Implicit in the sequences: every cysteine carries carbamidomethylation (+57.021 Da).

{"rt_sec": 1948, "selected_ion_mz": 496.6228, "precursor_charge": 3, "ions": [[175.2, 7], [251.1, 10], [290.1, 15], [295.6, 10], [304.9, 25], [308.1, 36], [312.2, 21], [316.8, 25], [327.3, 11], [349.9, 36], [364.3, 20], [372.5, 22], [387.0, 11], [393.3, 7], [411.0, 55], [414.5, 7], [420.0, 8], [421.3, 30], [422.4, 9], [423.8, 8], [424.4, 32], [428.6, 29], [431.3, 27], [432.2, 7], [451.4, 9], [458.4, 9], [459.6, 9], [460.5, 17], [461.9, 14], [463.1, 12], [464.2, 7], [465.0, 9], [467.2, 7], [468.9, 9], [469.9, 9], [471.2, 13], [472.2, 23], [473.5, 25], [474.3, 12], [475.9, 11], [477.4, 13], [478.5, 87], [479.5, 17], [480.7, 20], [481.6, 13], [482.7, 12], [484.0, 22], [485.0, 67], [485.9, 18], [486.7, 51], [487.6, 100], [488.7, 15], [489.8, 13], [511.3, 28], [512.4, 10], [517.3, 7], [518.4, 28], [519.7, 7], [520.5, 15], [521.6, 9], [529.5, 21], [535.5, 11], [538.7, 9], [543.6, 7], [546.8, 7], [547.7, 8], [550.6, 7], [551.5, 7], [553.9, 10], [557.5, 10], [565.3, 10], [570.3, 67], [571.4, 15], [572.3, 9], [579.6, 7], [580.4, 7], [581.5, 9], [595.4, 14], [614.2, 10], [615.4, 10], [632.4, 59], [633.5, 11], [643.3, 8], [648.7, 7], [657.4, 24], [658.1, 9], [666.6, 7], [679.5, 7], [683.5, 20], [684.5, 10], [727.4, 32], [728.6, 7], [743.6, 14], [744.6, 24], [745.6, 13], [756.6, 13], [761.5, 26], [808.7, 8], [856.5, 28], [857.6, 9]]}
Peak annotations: 431.3: y3, 518.4: y4, 632.4: y5, 761.5: y6, 486.7: y8²⁺, 517.3: b5, 308.1: b6²⁺, 727.4: b7, 364.3: b7²⁺, 856.5: b8, 529.5: b10²⁺, 432.2: y3+i, 633.5: y5+i, 728.6: b7+i, 857.6: b8+i
Shortlist:
- GIR(+6.02)PSPLENSLHR(+6.02): 0.95
Modifications: a heavy SILAC label on R3 and a heavy SILAC label on R13
Molecular formula: C51[13C]12H106N22O19
Monoisotopic mass: 1486.8407 Da
Backbone bonds with an ion: 6 of 12
Source protein: High osmolarity signaling protein SHO1 (SHO1, P40073)
Taxon: Saccharomyces cerevisiae
Residues whose order the peaks leave open: G1-S5, L11-R13

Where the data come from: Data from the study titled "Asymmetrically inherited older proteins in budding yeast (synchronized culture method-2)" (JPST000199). Sample from Saccharomyces cerevisiae. Conditions of this sample: run type: fraction series; material: daughter cells; time: one synchronized cell cycle from virgin G1 cells; fraction: 24. Cleaved with trypsin. Data were collected on LTQ Orbitrap. Fragment masses are of low resolution, good to about 0.5 m/z.